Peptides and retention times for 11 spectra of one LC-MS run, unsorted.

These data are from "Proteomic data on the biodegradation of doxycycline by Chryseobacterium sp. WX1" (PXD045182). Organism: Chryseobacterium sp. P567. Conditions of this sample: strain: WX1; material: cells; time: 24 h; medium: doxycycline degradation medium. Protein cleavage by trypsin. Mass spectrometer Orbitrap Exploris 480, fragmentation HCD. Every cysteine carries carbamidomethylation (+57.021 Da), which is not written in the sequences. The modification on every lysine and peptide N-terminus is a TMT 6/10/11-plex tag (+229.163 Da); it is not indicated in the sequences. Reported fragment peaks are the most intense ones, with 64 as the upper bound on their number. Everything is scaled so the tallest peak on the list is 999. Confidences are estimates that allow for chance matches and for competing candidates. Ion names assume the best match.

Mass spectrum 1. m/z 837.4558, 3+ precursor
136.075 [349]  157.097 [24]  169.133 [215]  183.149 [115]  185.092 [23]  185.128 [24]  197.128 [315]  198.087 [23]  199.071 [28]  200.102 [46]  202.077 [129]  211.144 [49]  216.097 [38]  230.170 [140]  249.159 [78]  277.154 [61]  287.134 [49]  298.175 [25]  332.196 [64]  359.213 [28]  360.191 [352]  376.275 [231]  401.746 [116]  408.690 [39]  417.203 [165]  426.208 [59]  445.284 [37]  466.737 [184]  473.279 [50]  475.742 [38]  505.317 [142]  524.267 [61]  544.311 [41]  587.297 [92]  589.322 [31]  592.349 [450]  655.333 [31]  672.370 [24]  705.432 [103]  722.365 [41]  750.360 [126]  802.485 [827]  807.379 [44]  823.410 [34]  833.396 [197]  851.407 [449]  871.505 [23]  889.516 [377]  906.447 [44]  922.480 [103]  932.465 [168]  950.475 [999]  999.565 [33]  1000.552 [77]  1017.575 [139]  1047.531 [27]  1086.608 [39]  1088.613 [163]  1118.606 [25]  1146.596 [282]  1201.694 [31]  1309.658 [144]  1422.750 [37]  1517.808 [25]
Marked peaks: 376.275 = y1 | 505.317 = y2 | 592.349 = y3 | 705.432 = y4 | 802.485 = y5 | 401.746 = y5++ | 889.516 = y6 | 1017.575 = y7 | 1088.613 = y8 | 1201.694 = y9 | 359.213 = b1 | 587.297 = b3 | 750.360 = b4 | 851.407 = b5 | 950.475 = b6 | 1047.531 = b7 | 1146.596 = b8 | 1309.658 = b9 | 1422.750 = b10 | 871.505 = y6-H2O | 999.565 = y7-H2O | 1000.552 = y7-NH3 | 833.396 = b5-H2O | 932.465 = b6-H2O | 722.365 = a4 | 823.410 = a5 | 922.480 = a6 | 1118.606 = a8 | 157.097 = int. SP-CO | 169.133 = int. VP-CO | 183.149 = int. PI-CO | 185.092 = int. SP | 185.128 = int. IA | 197.128 = int. VP | 198.087 = int. QS-H2O | 200.102 = int. AQ | 211.144 = int. PI | 216.097 = int. QS | 249.159 = int. YI-CO | 277.154 = int. YI | 287.134 = int. AQS | 298.175 = int. TVP | 360.191 = int. PVY | 544.311 = int. PVYIA | 672.370 = int. PVYIAQ | 136.075 = Y immonium | 230.170 = cleaved tag
Likeliest peptide: ENNYTVPVYIAQSPISEK (0.99)
RT: 36.6 min

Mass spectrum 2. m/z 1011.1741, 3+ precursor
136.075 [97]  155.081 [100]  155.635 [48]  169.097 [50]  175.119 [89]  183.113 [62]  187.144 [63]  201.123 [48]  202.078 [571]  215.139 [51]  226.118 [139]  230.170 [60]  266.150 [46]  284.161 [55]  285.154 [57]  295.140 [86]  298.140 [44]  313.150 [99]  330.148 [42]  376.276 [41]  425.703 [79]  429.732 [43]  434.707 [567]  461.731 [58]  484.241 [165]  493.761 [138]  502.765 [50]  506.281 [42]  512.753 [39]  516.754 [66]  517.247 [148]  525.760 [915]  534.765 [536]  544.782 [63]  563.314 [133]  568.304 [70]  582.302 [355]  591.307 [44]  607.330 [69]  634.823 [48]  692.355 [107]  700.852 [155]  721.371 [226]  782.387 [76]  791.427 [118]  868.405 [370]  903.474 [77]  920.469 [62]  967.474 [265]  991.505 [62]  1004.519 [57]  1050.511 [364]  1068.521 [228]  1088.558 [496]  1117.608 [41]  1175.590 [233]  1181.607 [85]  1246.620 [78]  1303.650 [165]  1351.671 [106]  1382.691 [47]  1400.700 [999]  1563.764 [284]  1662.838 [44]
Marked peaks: 175.119 = y1 | 563.314 = y5 | 692.355 = y6 | 791.427 = y7 | 920.469 = y8 | 991.505 = y9 | 1088.558 = y10 | 544.782 = y10++ | 1175.590 = y11 | 1246.620 = y12 | 1303.650 = y13 | 1400.700 = y14 | 700.852 = y14++ | 1563.764 = y15 | 782.387 = y15++ | 1662.838 = y16 | 506.281 = b2 | 607.330 = b3 | 721.371 = b4 | 868.405 = b5 | 967.474 = b6 | 1068.521 = b7 | 1181.607 = b8 | 1382.691 = y14-H2O | 903.474 = b6-CH4SO | 1004.519 = b7-CH4SO | 1050.511 = b7-H2O | 1117.608 = b8-CH4SO | 1351.671 = b10-H2O | 155.081 = int. PG | 169.097 = int. PA | 183.113 = int. VT-H2O | 187.144 = int. TI-CO | 201.123 = int. VT | 215.139 = int. TI | 226.118 = int. PGA | 298.140 = int. PAE | 313.150 = int. PGAS | 136.075 = Y immonium | 230.170 = cleaved tag
Likeliest peptide: FETNM(+15.99)VTISTVYPGASPAEVETSVTR (0.99)
RT: 36.7 min

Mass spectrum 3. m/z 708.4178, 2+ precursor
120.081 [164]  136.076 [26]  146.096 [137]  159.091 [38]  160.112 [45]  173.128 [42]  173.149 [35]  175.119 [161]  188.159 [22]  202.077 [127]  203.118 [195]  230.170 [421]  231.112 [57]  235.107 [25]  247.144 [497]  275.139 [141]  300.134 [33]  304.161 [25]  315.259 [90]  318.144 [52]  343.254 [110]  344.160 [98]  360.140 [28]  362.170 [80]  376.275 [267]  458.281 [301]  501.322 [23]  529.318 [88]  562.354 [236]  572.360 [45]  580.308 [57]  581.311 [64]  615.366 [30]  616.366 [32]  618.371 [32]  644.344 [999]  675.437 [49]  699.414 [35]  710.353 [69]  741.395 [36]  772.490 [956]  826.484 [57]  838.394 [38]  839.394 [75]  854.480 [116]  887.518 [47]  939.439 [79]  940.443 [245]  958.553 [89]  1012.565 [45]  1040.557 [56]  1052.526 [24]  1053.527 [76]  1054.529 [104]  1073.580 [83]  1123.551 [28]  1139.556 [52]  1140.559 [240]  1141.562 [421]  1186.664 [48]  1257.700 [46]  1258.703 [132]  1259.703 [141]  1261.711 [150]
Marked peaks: 376.275 = y1 | 562.354 = y2 | 675.437 = y3 | 772.490 = y4 | 887.518 = y5 | 958.553 = y6 | 1073.580 = y7 | 343.254 = b1 | 458.281 = b2 | 529.318 = b3 | 644.344 = b4 | 741.395 = b5 | 854.480 = b6 | 1040.557 = b7 | 315.259 = a1 | 501.322 = a3 | 826.484 = a6 | 1012.565 = a7 | 699.414 = parent-H2O++ | 159.091 = W immonium | 230.170 = cleaved tag
Likeliest peptide: LDADPLWK (0.99)
RT: 37.6 min

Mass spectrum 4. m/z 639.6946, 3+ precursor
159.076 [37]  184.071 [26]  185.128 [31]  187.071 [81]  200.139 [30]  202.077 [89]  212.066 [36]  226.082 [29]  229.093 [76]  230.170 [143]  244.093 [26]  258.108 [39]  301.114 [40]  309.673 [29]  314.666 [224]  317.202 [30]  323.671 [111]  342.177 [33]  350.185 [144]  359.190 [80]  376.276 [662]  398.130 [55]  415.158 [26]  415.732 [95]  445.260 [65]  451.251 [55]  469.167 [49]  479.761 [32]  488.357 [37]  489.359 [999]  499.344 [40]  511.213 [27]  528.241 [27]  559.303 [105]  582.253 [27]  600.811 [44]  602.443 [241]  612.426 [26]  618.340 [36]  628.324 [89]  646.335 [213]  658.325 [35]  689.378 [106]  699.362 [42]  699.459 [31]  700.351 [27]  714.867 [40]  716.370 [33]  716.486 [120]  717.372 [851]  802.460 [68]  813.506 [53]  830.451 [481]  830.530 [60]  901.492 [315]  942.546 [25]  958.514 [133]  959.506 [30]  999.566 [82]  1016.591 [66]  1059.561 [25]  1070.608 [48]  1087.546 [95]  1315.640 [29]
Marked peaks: 376.276 = y1 | 489.359 = y2 | 602.443 = y3 | 716.486 = y4 | 830.530 = y5 | 1016.591 = y7 | 317.202 = b1 | 445.260 = b2 | 559.303 = b3 | 646.335 = b4 | 717.372 = b5 | 830.451 = b6 | 901.492 = b7 | 958.514 = b8 | 1315.640 = b11 | 699.459 = y4-NH3 | 813.506 = y5-NH3 | 942.546 = y6-NH3 | 999.566 = y7-NH3 | 1070.608 = y8-NH3 | 628.324 = b4-H2O | 699.362 = b5-H2O | 700.351 = b5-NH3 | 618.340 = a4 | 689.378 = a5 | 802.460 = a6 | 159.076 = int. SA | 185.128 = int. AL | 187.071 = int. GE | 226.082 = int. EN-H2O | 229.093 = int. NN | 244.093 = int. EN | 258.108 = int. AGE | 301.114 = int. GEN | 342.177 = int. NNL | 415.158 = int. GENN | 230.170 = cleaved tag
Likeliest peptide: SQNSALAGENNLLK (0.90)
RT: 29.6 min

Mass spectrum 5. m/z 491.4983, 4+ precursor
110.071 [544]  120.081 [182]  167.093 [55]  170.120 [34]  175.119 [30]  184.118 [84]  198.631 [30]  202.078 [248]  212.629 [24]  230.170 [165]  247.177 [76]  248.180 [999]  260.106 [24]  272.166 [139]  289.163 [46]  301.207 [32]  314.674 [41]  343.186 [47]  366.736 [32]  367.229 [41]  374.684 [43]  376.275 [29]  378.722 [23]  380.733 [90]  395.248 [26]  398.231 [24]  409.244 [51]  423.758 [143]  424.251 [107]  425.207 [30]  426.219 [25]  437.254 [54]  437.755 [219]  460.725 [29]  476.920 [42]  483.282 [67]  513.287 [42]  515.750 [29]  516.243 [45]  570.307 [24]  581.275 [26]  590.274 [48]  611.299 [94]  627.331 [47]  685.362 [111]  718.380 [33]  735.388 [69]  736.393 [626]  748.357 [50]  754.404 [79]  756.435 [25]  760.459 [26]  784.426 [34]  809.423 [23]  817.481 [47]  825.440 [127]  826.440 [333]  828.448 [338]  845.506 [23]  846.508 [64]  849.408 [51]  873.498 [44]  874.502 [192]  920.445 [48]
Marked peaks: 175.119 = y1 | 289.163 = y2 | 426.219 = y3 | 611.299 = y5 | 748.357 = y6 | 374.684 = y6++ | 849.408 = y7 | 425.207 = y7++ | 920.445 = y8 | 460.725 = y8++ | 590.274 = y10++ | 367.229 = b1 | 184.118 = b1++ | 424.251 = b2 | 212.629 = b2++ | 314.674 = b4++ | 685.362 = b5 | 343.186 = b5++ | 784.426 = b6 | 515.750 = y9-H2O++ | 516.243 = y9-NH3++ | 581.275 = y10-H2O++ | 756.435 = a6 | 110.071 = H immonium | 120.081 = F immonium | 230.170 = cleaved tag
Likeliest peptide: HGFGGVMQATHGQHNR (0.99)
RT: 13.6 min

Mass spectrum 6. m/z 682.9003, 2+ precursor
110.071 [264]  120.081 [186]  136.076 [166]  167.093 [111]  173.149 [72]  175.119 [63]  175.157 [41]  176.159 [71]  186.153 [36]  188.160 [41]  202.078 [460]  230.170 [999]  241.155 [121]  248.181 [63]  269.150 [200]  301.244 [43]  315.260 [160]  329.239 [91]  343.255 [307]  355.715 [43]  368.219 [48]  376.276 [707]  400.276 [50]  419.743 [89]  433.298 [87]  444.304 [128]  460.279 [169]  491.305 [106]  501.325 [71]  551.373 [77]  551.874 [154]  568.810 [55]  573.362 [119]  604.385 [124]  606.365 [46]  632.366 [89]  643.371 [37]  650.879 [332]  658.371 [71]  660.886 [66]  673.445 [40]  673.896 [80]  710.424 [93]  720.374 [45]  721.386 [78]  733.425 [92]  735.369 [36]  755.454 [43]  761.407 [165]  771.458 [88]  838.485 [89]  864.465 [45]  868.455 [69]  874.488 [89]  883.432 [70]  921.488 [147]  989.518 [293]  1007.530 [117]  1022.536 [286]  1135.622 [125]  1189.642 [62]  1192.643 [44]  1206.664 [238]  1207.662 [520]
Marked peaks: 376.276 = y1 | 491.305 = y2 | 604.385 = y3 | 733.425 = y4 | 864.465 = y5 | 921.488 = y6 | 1022.536 = y7 | 343.255 = b1 | 444.304 = b2 | 501.325 = b3 | 632.366 = b4 | 761.407 = b5 | 874.488 = b6 | 989.518 = b7 | 315.260 = a1 | 673.896 = parent-H2O++ | 230.170 = cleaved tag
Likeliest peptide: LTGMELDK (0.90)
RT: 32.7 min

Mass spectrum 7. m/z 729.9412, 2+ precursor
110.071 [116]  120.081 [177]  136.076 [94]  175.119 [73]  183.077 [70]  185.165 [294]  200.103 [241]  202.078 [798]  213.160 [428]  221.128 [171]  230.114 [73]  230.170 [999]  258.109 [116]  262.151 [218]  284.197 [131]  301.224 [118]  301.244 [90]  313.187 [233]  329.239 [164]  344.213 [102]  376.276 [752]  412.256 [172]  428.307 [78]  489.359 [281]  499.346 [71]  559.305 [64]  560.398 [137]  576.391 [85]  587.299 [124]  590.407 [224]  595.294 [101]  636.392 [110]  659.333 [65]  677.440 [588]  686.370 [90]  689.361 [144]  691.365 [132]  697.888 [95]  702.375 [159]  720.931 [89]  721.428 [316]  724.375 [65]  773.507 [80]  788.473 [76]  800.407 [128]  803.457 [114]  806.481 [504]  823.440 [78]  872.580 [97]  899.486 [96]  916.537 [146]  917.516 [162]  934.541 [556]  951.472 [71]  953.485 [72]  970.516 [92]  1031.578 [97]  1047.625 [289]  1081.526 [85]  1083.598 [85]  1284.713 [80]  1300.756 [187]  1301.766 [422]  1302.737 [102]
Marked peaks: 376.276 = y1 | 489.359 = y2 | 560.398 = y3 | 773.507 = y5 | 872.580 = y6 | 344.213 = b1 | 587.299 = b3 | 686.370 = b4 | 800.407 = b5 | 899.486 = b6 | 970.516 = b7 | 1083.598 = b8 | 953.485 = b7-NH3 | 559.305 = a3 | 720.931 = parent-H2O++ | 721.428 = parent-NH3++ | 284.197 = int. VAL | 313.187 = int. VNV | 230.170 = cleaved tag
Likeliest peptide: NNEVNVALK (0.90)
RT: 26.8 min

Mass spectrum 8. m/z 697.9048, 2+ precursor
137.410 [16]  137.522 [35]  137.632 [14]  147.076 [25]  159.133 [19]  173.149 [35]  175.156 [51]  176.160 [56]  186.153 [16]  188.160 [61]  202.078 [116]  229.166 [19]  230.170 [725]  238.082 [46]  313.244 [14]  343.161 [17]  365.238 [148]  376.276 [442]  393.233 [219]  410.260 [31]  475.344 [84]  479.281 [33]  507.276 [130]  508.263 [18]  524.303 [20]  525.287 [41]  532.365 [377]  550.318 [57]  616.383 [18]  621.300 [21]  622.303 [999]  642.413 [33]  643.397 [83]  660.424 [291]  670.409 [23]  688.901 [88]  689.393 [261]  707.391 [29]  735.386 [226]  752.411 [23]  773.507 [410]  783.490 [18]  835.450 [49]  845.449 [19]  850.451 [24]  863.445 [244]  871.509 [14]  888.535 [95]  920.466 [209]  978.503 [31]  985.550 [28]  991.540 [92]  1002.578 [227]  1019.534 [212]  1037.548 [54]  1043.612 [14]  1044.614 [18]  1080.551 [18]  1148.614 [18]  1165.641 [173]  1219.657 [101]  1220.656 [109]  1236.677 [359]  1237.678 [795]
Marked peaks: 376.276 = y1 | 475.344 = y2 | 532.365 = y3 | 660.424 = y4 | 773.507 = y5 | 888.535 = y6 | 1002.578 = y7 | 393.233 = b1 | 507.276 = b2 | 622.303 = b3 | 735.386 = b4 | 863.445 = b5 | 920.466 = b6 | 1019.534 = b7 | 642.413 = y4-H2O | 643.397 = y4-NH3 | 871.509 = y6-NH3 | 985.550 = y7-NH3 | 365.238 = a1 | 479.281 = a2 | 707.391 = a4 | 835.450 = a5 | 991.540 = a7 | 688.901 = parent-H2O++ | 689.393 = parent-NH3++ | 343.161 = int. NDI | 230.170 = cleaved tag
Likeliest peptide: YNDIQGVK (0.99)
RT: 24.6 min

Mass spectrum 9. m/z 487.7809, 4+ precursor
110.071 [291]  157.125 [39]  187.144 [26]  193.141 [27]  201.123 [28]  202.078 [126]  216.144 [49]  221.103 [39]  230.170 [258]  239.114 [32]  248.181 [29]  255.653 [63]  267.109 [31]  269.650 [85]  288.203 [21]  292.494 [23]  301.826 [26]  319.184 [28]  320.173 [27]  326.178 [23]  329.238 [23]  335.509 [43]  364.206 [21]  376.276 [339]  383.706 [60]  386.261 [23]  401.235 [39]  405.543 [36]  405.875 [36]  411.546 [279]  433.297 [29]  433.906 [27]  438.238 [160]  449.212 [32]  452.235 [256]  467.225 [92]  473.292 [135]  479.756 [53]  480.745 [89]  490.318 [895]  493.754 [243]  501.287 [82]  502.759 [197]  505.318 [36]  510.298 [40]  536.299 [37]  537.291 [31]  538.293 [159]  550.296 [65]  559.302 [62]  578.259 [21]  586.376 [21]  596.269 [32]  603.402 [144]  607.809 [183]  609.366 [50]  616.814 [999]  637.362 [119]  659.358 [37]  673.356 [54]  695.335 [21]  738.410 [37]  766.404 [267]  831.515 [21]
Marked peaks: 376.276 = y1 | 490.318 = y2 | 603.402 = y3 | 831.515 = y5 | 401.235 = b3 | 538.293 = b4 | 269.650 = b4++ | 637.362 = b5 | 319.184 = b5++ | 766.404 = b6 | 383.706 = b6++ | 452.235 = b7++ | 301.826 = b7+++ | 502.759 = b8++ | 335.509 = b8+++ | 559.302 = b9++ | 616.814 = b10++ | 411.546 = b10+++ | 673.356 = b11++ | 473.292 = y2-NH3 | 586.376 = y3-NH3 | 493.754 = b8-H2O++ | 550.296 = b9-H2O++ | 607.809 = b10-H2O++ | 510.298 = a4 | 609.366 = a5 | 738.410 = a6 | 221.103 = int. HT-H2O | 239.114 = int. HT | 267.109 = int. EH | 467.225 = int. VEHT | 110.071 = H immonium | 230.170 = cleaved tag
Likeliest peptide: GGGHVEHTLDLLNK (0.99)
RT: 28.4 min

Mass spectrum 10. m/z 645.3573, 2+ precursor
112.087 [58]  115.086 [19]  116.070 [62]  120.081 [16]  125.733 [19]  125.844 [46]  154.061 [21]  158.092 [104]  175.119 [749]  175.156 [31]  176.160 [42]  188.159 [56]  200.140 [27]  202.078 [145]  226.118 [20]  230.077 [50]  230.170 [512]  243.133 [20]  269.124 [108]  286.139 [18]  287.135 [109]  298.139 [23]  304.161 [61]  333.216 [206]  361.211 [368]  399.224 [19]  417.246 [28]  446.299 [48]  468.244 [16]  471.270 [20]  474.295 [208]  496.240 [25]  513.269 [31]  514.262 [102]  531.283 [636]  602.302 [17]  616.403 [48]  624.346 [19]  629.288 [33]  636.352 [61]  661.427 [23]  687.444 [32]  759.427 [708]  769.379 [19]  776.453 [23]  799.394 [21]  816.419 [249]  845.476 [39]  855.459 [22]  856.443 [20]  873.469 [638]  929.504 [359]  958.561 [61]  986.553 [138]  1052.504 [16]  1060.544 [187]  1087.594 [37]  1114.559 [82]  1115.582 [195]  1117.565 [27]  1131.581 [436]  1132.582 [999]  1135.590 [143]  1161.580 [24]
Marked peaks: 175.119 = y1 | 304.161 = y2 | 417.246 = y3 | 531.283 = y4 | 816.419 = y7 | 929.504 = y8 | 361.211 = b1 | 474.295 = b2 | 759.427 = b5 | 873.469 = b6 | 986.553 = b7 | 158.092 = y1-NH3 | 287.135 = y2-NH3 | 514.262 = y4-NH3 | 629.288 = y5-NH3 | 799.394 = y7-NH3 | 855.459 = b6-H2O | 856.443 = b6-NH3 | 333.216 = a1 | 446.299 = a2 | 845.476 = a6 | 958.561 = a7 | 636.352 = parent-H2O++ | 230.077 = int. DN | 243.133 = int. IE | 286.139 = int. GLD | 399.224 = int. LGLD | 112.087 = R-NH3 immonium | 230.170 = cleaved tag
Likeliest peptide: MLGLDNIER (0.99)
RT: 32.7 min

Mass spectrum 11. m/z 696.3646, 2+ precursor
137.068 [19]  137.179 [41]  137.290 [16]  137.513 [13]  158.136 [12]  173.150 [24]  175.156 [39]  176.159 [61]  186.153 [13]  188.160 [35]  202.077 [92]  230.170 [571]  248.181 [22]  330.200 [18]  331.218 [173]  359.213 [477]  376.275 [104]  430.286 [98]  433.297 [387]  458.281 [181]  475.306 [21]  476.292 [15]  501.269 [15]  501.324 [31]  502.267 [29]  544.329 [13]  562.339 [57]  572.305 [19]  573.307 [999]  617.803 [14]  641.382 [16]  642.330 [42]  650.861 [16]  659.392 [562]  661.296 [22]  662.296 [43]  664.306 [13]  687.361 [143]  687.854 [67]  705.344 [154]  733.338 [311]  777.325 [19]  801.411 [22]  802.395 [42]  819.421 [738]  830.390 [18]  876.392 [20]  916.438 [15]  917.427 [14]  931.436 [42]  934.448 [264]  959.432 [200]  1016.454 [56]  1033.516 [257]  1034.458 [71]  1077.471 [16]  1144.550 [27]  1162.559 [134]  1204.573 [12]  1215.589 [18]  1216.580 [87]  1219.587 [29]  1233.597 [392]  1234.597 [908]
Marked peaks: 376.275 = y1 | 433.297 = y2 | 562.339 = y3 | 659.392 = y4 | 330.200 = y4++ | 819.421 = y5 | 934.448 = y6 | 1033.516 = y7 | 359.213 = b1 | 458.281 = b2 | 573.307 = b3 | 733.338 = b4 | 830.390 = b5 | 959.432 = b6 | 1016.454 = b7 | 544.329 = y3-H2O | 641.382 = y4-H2O | 801.411 = y5-H2O | 802.395 = y5-NH3 | 916.438 = y6-H2O | 917.427 = y6-NH3 | 331.218 = a1 | 430.286 = a2 | 705.344 = a4 | 931.436 = a6 | 687.361 = parent-H2O++ | 687.854 = parent-NH3++ | 230.170 = cleaved tag
Likeliest peptide: EVDCPEGK (0.99)
RT: 16.8 min